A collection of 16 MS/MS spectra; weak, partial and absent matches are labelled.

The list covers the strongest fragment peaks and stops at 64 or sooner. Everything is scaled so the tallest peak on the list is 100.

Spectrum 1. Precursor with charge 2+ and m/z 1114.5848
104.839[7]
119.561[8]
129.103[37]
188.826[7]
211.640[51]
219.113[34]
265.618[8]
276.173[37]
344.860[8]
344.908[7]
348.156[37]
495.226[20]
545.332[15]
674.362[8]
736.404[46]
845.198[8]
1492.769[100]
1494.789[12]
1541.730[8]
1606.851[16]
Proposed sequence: AFEFKLPDIGEGIHEGEIVK (confidence 90%)
Share of listed intensity explained: 68%
Residues whose order the peaks leave open: A1-F2, K5-L6, P7-E15, G16-K20
Fragment annotation: 545.332 = y5, 1492.769 = y14, 219.113 = b2, 348.156 = b3, 495.226 = b4, 736.404 = b6, 129.103 = y1-18, 276.173 = internal-FK

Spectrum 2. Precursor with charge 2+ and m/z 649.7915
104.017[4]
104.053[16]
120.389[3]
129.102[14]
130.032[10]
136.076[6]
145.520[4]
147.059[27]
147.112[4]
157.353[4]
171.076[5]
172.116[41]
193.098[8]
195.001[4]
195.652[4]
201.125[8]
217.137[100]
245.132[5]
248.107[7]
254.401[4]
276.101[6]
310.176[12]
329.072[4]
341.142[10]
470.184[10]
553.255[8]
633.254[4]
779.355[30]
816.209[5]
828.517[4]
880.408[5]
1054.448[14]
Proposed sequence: MIC[+71.0371]TPENEYK (confidence 90%)
Fragment annotation: 147.112 = y1, 310.176 = y2, 553.255 = y4, 779.355 = y6, 880.408 = y7, 1054.448 = y8, 245.132 = b2, 129.102 = y1-18, 217.137 = a2, 248.107 = internal-C[+71.0371]T-28, 276.101 = internal-C[+71.0371]T, 341.142 = internal-PEN, 470.184 = internal-PENE, 633.254 = internal-PENEY, 104.053 = Imm-M, 136.076 = Imm-Y

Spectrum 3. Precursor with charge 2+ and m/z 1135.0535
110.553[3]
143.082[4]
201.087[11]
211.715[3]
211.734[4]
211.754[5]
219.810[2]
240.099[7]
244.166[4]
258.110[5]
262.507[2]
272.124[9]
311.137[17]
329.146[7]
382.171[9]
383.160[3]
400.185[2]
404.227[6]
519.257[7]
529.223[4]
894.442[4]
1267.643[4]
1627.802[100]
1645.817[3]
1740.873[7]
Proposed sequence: EQAAELPYTGTTLFIDDQTR (confidence 90%)
Share of listed intensity explained: 87%
Residues whose order the peaks leave open: E1-Q2, P7-L13, F14-D16, Q18-R20
Fragment annotation: 404.227 = y3, 519.257 = y4, 894.442 = y7, 1627.802 = y14, 1740.873 = y15, 258.110 = b2, 329.146 = b3, 400.185 = b4, 529.223 = b5, 240.099 = b2-18, 311.137 = b3-18, 382.171 = b4-18, 383.160 = b4-17, 143.082 = internal-AA, 201.087 = internal-AE, 272.124 = internal-AAE

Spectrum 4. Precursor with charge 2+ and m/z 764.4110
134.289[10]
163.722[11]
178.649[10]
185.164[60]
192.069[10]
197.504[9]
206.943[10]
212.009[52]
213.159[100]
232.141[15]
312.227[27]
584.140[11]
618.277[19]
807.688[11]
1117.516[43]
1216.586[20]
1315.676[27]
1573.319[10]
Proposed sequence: IVVVTNNGIEEQGR (confidence 90%)
Share of listed intensity explained: 62%
Residues whose order the peaks leave open: I1-V2, T5-I9, E10-Q12, G13-R14
Fragment annotation: 232.141 = y2, 618.277 = y5, 1117.516 = y10, 1216.586 = y11, 213.159 = b2, 312.227 = b3, 185.164 = a2

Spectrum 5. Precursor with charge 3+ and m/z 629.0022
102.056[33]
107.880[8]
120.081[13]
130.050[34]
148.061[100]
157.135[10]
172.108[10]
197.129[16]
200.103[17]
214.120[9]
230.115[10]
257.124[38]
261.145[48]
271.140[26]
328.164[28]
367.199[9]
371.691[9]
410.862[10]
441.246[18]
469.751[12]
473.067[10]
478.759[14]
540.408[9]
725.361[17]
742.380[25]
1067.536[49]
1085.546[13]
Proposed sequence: QAAITQEITEIVGGAAALE (confidence 90%)
Share of listed intensity explained: 71%
Residues whose order the peaks leave open: Q1-A2, I4-E7, I8-E10, I11-A17
Fragment annotation: 148.061 = y1, 261.145 = y2, 200.103 = b2, 271.140 = b3, 742.380 = b7, 1085.546 = b10, 130.050 = y1-18, 367.199 = b4-17, 1067.536 = b10-18, 172.108 = a2, 214.120 = internal-VGG, 230.115 = internal-TQ, 257.124 = internal-GGAA, 102.056 = Imm-E

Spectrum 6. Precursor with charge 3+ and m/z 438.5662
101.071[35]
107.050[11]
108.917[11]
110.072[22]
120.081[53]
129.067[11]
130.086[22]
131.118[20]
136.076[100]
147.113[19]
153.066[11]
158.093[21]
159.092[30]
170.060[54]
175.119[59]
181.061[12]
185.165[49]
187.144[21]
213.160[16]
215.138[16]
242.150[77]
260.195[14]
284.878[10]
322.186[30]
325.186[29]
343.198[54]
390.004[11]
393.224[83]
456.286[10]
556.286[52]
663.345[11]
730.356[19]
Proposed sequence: IQTLQSSYAFR (confidence 99%)
Share of listed intensity explained: 66%
Residues whose order the peaks leave open: I1-Q2
Fragment annotation: 175.119 = y1, 322.186 = y2, 393.224 = y3, 556.286 = y4, 730.356 = y6, 242.150 = b2, 343.198 = b3, 456.286 = b4, 158.093 = y1-17, 325.186 = b3-18, 187.144 = internal-TL-28, 215.138 = internal-TL, 101.071 = Imm-Q, 120.081 = Imm-F, 136.076 = Imm-Y

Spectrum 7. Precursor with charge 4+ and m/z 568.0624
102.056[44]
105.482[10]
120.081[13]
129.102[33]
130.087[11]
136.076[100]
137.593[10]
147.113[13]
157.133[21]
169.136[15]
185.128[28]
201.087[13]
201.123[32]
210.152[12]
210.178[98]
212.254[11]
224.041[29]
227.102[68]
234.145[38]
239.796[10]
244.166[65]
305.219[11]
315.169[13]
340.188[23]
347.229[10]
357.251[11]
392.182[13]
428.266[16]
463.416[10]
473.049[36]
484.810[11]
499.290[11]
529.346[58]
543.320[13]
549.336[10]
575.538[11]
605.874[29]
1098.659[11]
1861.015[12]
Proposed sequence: EVYPELAEQLELAIKGELPK (confidence 90%)
Share of listed intensity explained: 43%
Residues whose order the peaks leave open: E1-Y3, P4-Q9, A13-E17
Fragment annotation: 147.113 = y1, 244.166 = y2, 357.251 = y3, 428.266 = y8^2+, 484.810 = y9^2+, 549.336 = y10^2+, 605.874 = y11^2+, 392.182 = b3, 129.102 = y1-18, 130.087 = y1-17, 102.056 = a1, 201.123 = a2, 315.169 = internal-KGE, 340.188 = internal-PEL, 136.076 = Imm-Y

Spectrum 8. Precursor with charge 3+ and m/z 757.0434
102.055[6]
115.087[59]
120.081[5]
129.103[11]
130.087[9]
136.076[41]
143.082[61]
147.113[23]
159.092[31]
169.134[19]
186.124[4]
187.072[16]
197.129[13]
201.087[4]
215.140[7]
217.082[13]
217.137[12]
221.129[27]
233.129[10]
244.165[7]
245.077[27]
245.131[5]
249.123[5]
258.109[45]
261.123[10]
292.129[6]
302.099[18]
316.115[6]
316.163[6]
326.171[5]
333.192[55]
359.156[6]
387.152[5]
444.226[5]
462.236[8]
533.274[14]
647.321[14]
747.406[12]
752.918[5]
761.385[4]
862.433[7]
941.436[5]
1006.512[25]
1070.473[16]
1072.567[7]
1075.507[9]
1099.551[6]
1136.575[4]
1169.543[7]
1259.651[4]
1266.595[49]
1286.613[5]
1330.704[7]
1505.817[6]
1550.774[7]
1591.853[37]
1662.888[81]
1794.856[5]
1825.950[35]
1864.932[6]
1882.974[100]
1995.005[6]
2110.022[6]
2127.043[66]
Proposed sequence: AADEGYASYRLPIDTIAEWK (confidence 99%)
Share of listed intensity explained: 78%
Residues whose order the peaks leave open: Y9-L11, P12-I13, T15-I16
Fragment annotation: 147.113 = y1, 333.192 = y2, 462.236 = y3, 533.274 = y4, 747.406 = y6, 862.433 = y7, 1072.567 = y9, 752.918 = y12^2+, 1591.853 = y13, 1662.888 = y14, 1825.950 = y15, 1882.974 = y16, 1006.512 = y17^2+, 2127.043 = y18, 1099.551 = y19^2+, 143.082 = b2, 258.109 = b3, 387.152 = b4, 129.103 = y1-18, 130.087 = y1-17, 316.163 = y2-17, 444.226 = y3-18, 1995.005 = y17-17, 2110.022 = y18-17, 115.087 = a2, 359.156 = a4, 187.072 = internal-AD, 197.129 = internal-TI-18, 201.087 = internal-AE, 215.140 = internal-TI, 217.082 = internal-DT, 245.077 = internal-DE, 292.129 = internal-GYA, 302.099 = internal-DEG, 316.115 = internal-ADE, 326.171 = internal-PID, 102.055 = Imm-E, 136.076 = Imm-Y, 159.092 = Imm-W

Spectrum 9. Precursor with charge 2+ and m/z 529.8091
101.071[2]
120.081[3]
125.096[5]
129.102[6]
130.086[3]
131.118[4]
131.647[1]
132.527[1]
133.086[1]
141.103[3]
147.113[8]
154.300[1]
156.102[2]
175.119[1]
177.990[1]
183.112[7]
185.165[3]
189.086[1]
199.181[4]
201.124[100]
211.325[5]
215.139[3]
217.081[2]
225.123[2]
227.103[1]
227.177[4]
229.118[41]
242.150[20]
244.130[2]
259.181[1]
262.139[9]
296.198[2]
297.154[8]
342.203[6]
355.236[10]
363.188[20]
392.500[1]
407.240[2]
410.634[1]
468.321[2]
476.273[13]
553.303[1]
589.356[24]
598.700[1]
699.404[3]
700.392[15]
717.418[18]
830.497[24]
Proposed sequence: DLLQLLTDK (confidence 99%)
Share of listed intensity explained: 85%
Residues whose order the peaks leave open: D1-L2
Fragment annotation: 147.113 = y1, 262.139 = y2, 363.188 = y3, 476.273 = y4, 589.356 = y5, 717.418 = y6, 830.497 = y7, 229.118 = b2, 342.203 = b3, 129.102 = y1-18, 130.086 = y1-17, 244.130 = y2-18, 699.404 = y6-18, 700.392 = y6-17, 407.240 = y7-17^2+, 201.124 = a2, 189.086 = internal-TD-28, 199.181 = internal-LL-28, 215.139 = internal-LT, 217.081 = internal-TD, 227.177 = internal-LL, 242.150 = internal-LQ, 355.236 = internal-LLQ, 468.321 = internal-LLQL, 101.071 = Imm-Q

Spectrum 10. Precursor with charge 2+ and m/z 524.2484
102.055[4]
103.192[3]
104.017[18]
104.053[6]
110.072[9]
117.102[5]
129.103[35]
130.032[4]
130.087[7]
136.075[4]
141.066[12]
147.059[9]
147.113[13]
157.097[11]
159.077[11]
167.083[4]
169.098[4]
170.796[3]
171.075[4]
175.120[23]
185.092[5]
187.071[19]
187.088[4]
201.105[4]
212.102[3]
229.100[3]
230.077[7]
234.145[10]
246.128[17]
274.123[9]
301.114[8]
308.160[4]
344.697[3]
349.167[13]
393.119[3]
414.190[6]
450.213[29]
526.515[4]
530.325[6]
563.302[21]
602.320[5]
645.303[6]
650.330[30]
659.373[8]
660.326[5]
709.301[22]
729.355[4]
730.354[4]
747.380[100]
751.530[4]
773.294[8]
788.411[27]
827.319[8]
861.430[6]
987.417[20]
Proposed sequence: ADNPSLTC[+71.0371]R (confidence 90%)
Fragment annotation: 175.120 = y1, 349.167 = y2, 450.213 = y3, 563.302 = y4, 650.330 = y5, 747.380 = y6, 861.430 = y7, 187.071 = b2, 301.114 = b3, 730.354 = y6-17, 159.077 = a2, 157.097 = internal-PS-28, 167.083 = internal-PS-18, 185.092 = internal-PS, 212.102 = internal-NP, 230.077 = internal-DN

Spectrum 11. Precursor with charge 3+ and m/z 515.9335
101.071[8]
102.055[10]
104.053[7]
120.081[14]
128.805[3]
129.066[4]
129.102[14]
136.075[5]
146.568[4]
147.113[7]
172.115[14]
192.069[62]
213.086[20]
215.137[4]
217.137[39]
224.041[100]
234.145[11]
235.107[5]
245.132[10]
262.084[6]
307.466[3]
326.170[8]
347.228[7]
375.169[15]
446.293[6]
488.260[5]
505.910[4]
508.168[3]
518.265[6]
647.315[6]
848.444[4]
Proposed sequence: MLPDLQEGDTVLSK (confidence 90%)
Share of listed intensity explained: 32%
Residues whose order the peaks leave open: M1-L2, P3-Q6, E7-T10
Fragment annotation: 147.113 = y1, 234.145 = y2, 347.228 = y3, 446.293 = y4, 848.444 = y8, 245.132 = b2, 129.102 = y1-18, 215.137 = y4-17^2+, 217.137 = a2, 326.170 = internal-LPD, 101.071 = Imm-Q, 102.055 = Imm-E, 104.053 = Imm-M

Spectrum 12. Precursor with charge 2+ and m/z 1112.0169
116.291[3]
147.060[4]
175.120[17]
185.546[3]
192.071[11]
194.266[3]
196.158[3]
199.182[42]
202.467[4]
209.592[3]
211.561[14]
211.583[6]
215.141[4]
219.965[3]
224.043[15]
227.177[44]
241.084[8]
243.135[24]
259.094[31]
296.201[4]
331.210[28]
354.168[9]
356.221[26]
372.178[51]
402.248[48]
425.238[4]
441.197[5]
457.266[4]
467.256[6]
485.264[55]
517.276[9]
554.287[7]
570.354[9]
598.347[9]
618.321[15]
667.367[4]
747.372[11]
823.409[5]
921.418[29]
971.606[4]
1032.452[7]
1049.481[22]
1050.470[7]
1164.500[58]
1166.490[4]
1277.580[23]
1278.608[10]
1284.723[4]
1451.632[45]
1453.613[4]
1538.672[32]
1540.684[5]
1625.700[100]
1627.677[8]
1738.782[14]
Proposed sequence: ILEELSSC[+71.0371]LDQC[+71.0371]ETDAGVR (confidence 90%)
Fragment annotation: 175.120 = y1, 331.210 = y3, 402.248 = y4, 517.276 = y5, 618.321 = y6, 747.372 = y7, 921.418 = y8, 1049.481 = y9, 1164.500 = y10, 1277.580 = y11, 1451.632 = y12, 1538.672 = y13, 1625.700 = y14, 1738.782 = y15, 227.177 = b2, 356.221 = b3, 485.264 = b4, 598.347 = b5, 1032.452 = y9-17, 467.256 = b4-18, 667.367 = b6-18, 199.182 = a2, 457.266 = a4, 570.354 = a5, 215.141 = internal-LE-28, 241.084 = internal-EE-18, 243.135 = internal-LE, 259.094 = internal-EE, 354.168 = internal-LEE-18, 372.178 = internal-LEE

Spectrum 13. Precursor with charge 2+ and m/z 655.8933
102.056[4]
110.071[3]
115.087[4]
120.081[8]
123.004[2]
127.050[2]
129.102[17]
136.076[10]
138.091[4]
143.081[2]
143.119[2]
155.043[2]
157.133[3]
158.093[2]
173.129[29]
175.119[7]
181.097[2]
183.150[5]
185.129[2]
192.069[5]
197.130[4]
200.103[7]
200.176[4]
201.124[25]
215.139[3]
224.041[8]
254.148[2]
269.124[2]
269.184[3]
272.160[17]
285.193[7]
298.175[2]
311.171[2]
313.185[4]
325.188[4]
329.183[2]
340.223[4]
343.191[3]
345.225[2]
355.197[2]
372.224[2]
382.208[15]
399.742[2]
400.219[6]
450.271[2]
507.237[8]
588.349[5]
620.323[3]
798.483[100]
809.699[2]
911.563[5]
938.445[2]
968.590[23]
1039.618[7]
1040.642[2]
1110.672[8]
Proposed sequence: SLAAGLPLSGVIGR (confidence 99%)
Share of listed intensity explained: 69%
Residues whose order the peaks leave open: S1-L2, P7-L8, S9-V11, I12-G13
Fragment annotation: 175.119 = y1, 345.225 = y3, 588.349 = y6, 798.483 = y8, 399.742 = y8^2+, 911.563 = y9, 968.590 = y10, 1039.618 = y11, 1110.672 = y12, 201.124 = b2, 272.160 = b3, 400.219 = b5, 158.093 = y1-17, 254.148 = b3-18, 325.188 = b4-18, 382.208 = b5-18, 173.129 = a2, 372.224 = a5, 115.087 = internal-AA-28, 143.081 = internal-AA, 157.133 = internal-LA-28, 185.129 = internal-LA, 200.103 = internal-AAG, 298.175 = internal-PLS, 313.185 = internal-LAAG, 355.197 = internal-PLSG

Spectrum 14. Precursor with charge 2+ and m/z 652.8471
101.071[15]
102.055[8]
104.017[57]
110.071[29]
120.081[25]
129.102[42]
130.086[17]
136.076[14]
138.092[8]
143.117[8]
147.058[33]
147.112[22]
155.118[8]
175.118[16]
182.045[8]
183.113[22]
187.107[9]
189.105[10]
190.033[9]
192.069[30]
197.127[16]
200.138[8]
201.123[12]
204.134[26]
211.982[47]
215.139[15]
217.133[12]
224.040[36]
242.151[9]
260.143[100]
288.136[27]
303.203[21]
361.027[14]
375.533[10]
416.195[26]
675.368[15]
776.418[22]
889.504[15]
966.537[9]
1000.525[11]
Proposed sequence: C[+71.0371]LQLTSADVVGK (confidence 90%)
Fragment annotation: 147.112 = y1, 204.134 = y2, 303.203 = y3, 675.368 = y7, 776.418 = y8, 889.504 = y9, 288.136 = b2, 416.195 = b3, 129.102 = y1-18, 130.086 = y1-17, 187.107 = y2-17, 1000.525 = y10-17, 147.058 = a1, 260.143 = a2, 197.127 = internal-LT-18, 215.139 = internal-LT, 242.151 = internal-LQ, 101.071 = Imm-Q

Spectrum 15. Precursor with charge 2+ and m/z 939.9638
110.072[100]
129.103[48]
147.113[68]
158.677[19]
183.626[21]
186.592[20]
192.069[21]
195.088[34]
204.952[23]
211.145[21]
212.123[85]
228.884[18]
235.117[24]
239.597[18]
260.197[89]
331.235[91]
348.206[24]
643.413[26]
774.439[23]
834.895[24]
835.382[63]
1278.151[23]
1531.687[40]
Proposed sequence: LPHGTQQDEDDAQLALK (confidence 90%)
Share of listed intensity explained: 60%
Residues whose order the peaks leave open: L1-P2, G4-D11, A12-L14
Fragment annotation: 147.113 = y1, 260.197 = y2, 331.235 = y3, 643.413 = y6, 834.895 = y15^2+, 211.145 = b2, 348.206 = b3, 129.103 = y1-18, 195.088 = internal-HG, 235.117 = internal-PH, 110.072 = Imm-H

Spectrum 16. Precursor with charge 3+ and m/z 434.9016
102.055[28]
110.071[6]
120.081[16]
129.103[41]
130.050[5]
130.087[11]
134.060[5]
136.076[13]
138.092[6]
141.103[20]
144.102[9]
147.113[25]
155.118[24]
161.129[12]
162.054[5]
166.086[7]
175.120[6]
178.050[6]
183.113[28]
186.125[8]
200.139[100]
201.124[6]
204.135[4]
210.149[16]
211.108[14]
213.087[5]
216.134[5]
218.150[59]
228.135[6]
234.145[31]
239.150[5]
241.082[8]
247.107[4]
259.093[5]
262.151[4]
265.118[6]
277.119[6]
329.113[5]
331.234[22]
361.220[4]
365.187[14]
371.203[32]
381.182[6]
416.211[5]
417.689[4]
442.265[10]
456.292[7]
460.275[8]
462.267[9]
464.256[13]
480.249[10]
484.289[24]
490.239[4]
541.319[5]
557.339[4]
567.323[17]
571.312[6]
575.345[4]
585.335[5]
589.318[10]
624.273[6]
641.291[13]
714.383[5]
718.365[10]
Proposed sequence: ETELLAADVVSR (confidence 60%) or TLEERVADLEK (confidence 15%) or something else (confidence 25%)
Fragment annotation under the best match: 175.120 = y1, 262.151 = y2, 361.220 = y3, 213.087 = b2-18, 102.055 = a1

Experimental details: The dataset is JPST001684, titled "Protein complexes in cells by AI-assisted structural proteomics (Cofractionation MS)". Organism: Bacillus subtilis subsp. subtilis str. 168. The proteins underwent trypsin digestion. Note that the instrument was Q Exactive.